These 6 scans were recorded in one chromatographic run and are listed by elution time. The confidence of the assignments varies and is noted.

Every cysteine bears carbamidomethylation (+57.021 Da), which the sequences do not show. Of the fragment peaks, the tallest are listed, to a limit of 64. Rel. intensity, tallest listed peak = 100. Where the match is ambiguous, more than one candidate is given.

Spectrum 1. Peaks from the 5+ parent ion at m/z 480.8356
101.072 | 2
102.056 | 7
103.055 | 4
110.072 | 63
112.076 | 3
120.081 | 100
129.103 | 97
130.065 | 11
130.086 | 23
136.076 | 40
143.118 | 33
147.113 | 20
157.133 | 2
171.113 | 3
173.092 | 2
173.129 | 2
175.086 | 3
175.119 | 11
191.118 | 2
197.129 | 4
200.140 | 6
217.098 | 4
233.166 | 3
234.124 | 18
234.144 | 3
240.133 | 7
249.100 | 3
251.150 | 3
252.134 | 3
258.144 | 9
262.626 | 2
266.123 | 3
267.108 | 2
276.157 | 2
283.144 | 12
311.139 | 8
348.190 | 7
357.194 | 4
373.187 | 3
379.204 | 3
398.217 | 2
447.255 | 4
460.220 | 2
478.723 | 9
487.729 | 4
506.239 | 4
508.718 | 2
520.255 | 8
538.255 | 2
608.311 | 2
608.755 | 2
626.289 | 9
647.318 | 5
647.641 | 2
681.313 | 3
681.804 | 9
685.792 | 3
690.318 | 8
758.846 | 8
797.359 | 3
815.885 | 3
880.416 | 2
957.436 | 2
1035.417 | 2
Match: NFAKYFLHQSHEEREHAEK
Probability: 90%
Annotated peaks:
147.113: y1
276.157: y2
626.289: y10++
690.318: y11++
758.846: y12++
506.239: y12+++
647.318: y15+++
129.103: y1-H2O
130.086: y1-NH3
258.144: y2-H2O
880.416: y7-H2O
681.313: y11-H2O++
681.804: y11-NH3++
234.124: a2
200.140: internal AK
249.100: internal HE-H2O
251.150: internal LH
266.123: internal HQ
267.108: internal HE
283.144: internal YF-CO
311.139: internal YF
398.217: internal FLH
101.072: imm. Q
102.056: imm. E
110.072: imm. H
120.081: imm. F
136.076: imm. Y

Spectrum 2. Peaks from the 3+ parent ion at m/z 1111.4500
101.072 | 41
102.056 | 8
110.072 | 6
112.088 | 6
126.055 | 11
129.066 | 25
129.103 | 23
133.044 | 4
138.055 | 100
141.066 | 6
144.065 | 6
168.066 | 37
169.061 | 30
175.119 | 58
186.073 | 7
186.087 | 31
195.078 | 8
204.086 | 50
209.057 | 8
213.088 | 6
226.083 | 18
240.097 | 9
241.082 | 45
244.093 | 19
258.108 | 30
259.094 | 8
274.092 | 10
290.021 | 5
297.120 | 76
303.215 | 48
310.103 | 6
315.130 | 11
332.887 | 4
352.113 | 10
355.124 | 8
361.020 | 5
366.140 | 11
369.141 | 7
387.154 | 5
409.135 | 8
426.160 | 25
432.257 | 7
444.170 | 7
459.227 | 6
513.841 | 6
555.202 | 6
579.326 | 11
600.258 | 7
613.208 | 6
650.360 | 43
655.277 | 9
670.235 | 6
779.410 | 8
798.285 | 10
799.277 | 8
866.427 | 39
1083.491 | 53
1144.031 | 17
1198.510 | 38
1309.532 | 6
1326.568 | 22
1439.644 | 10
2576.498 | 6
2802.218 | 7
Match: EGQEENETCSGGNENQELQDGCSEAFEKR picked at isotope +1
Probability: 80%
Not ruled out: another sequence or form (20%)
Annotated peaks:
175.119: y1
303.215: y2
432.257: y3
579.326: y4
650.360: y5
779.410: y6
866.427: y7
1083.491: y9
1198.510: y10
1326.568: y11
1439.644: y12
315.130: b3
444.170: b4
1309.532: y11-NH3
655.277: y11-NH3++
169.061: b2-H2O
297.120: b3-H2O
426.160: b4-H2O
555.202: b5-H2O
670.235: b6-NH3
798.285: b7-H2O
799.277: b7-NH3
102.056: a1
186.087: internal GQ
226.083: internal EN-H2O
240.097: internal QE-H2O
241.082: internal EE-H2O
244.093: internal EN
258.108: internal QE
259.094: internal EE
369.141: internal QEE-H2O
387.154: internal QEE
101.072: imm. Q
112.088: imm. R-NH3
133.044: imm. C(cam)

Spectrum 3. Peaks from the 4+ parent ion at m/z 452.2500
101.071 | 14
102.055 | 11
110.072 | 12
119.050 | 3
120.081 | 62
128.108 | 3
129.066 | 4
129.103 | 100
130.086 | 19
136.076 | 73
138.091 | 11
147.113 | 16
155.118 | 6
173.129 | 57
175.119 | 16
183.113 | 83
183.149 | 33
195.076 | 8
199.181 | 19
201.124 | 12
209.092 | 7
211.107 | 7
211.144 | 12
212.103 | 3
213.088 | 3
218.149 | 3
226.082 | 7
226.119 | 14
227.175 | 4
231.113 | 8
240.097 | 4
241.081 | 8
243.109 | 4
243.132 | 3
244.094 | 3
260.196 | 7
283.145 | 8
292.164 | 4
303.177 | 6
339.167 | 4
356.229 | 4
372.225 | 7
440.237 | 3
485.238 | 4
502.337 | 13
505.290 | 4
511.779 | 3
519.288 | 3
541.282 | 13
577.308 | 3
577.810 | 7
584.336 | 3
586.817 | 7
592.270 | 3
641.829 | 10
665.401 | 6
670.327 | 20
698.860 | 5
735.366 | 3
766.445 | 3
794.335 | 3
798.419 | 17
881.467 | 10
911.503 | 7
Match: SLPLLENQIKETHQR
Probability: 90%
Annotated peaks:
175.119: y1
303.177: y2
440.237: y3
541.282: y4
670.327: y5
798.419: y6
911.503: y7
577.308: y9++
641.829: y10++
201.124: b2
183.113: b2-H2O
173.129: a2
485.238: internal LENQ
101.071: imm. Q
102.055: imm. E
110.072: imm. H

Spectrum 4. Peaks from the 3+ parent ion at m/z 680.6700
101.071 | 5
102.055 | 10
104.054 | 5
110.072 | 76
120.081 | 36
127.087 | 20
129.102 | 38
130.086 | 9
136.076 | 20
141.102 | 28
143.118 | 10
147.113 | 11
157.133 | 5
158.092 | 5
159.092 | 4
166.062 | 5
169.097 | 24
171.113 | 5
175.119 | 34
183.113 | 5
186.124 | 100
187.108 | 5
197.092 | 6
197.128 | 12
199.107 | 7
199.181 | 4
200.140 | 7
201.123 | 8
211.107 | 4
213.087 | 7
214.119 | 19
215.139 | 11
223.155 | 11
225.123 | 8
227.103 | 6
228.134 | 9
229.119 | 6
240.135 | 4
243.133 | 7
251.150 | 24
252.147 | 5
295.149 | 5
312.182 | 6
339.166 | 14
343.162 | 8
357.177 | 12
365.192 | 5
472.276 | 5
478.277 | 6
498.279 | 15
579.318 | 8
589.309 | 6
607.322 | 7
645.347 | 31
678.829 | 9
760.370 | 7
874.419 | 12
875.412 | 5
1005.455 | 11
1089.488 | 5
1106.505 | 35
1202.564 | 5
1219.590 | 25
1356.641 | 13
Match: NVELN(+0.98)IHLTMNDFSVHR
Probability: 98%
Annotated peaks:
175.119: y1
498.279: y4
645.347: y5
760.370: y6
874.419: y7
1005.455: y8
1106.505: y9
1219.590: y10
1356.641: y11
678.829: y11++
214.119: b2
343.162: b3
158.092: y1-NH3
295.149: y2-NH3
1089.488: y9-NH3
1202.564: y10-NH3
197.092: b2-NH3
186.124: a2
169.097: internal SV-H2O
187.108: internal SV
197.128: internal LT-H2O
201.123: internal VE-CO
211.107: internal VE-H2O
215.139: internal LT
223.155: internal IH-CO
225.123: internal EL-H2O
229.119: internal VE
243.133: internal EL
251.150: internal IH
102.055: imm. E
104.054: imm. M
110.072: imm. H
120.081: imm. F

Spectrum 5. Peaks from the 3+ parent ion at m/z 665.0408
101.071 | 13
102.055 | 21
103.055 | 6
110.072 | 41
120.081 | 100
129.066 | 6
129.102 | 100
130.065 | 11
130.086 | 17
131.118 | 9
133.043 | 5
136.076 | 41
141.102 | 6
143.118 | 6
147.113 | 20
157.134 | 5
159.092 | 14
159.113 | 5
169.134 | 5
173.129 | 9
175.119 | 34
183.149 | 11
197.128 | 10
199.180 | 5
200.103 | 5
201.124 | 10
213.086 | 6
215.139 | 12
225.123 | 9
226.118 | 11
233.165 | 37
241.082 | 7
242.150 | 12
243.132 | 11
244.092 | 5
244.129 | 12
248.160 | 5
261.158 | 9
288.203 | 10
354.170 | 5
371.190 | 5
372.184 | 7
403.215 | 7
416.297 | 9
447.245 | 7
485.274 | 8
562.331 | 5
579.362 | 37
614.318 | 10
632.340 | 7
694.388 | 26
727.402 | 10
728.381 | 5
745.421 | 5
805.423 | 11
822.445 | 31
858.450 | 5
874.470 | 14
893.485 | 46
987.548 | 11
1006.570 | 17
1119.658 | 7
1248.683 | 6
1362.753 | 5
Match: FIDKQLELLAQDYKLR
Probability: 99%
Annotated peaks:
175.119: y1
288.203: y2
416.297: y3
579.362: y4
694.388: y5
822.445: y6
893.485: y7
447.245: y7++
1006.570: y8
1119.658: y9
1248.683: y10
261.158: b2
632.340: b5
745.421: b6
874.470: b7
987.548: b8
562.331: y4-NH3
805.423: y6-NH3
403.215: y6-NH3++
244.129: b4-NH3++
485.274: b8-H2O++
233.165: a2
200.103: internal AQ
215.139: internal LE-CO
225.123: internal LE-H2O
242.150: internal QL
243.132: internal LE
244.092: internal QD
371.190: internal QLE
372.184: internal DKQ
101.071: imm. Q
102.055: imm. E
120.081: imm. F
136.076: imm. Y

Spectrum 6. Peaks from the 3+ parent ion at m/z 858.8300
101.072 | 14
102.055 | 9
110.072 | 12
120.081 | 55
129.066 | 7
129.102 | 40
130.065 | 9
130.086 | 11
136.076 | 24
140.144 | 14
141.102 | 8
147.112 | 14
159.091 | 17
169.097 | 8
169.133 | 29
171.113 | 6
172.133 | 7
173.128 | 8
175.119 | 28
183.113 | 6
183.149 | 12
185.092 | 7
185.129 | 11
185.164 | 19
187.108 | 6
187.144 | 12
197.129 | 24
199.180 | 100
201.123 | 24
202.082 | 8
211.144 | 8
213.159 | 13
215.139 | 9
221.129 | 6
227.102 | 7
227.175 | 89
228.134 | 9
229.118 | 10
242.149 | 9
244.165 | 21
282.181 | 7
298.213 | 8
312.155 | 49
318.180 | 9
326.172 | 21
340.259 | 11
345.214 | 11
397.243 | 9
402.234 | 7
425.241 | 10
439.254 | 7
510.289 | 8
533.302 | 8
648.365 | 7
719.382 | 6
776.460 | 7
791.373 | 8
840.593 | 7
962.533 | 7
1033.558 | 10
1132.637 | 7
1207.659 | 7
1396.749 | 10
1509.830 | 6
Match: LLIVSNPVDILTYVAWKISGFPK picked at isotope +1
Probability: 85%
Not ruled out: another sequence or form (15%)
Annotated peaks:
147.112: y1
244.165: y2
648.365: y6
776.460: y7
962.533: y8
1033.558: y9
1132.637: y10
1396.749: y12
1509.830: y13
227.175: b2
340.259: b3
129.102: y1-H2O
130.086: y1-NH3
199.180: a2
312.155: internal PVD
120.081: imm. F
136.076: imm. Y
159.091: imm. W

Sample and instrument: Species: Homo sapiens. The sample: material: peripheral blood mononuclear cells; treatment: untreated control; extract: cytoplasmic proteins; method: LC-MS/MS, Q Exactive. Protease used: trypsin. Precursor fragmentation: HCD.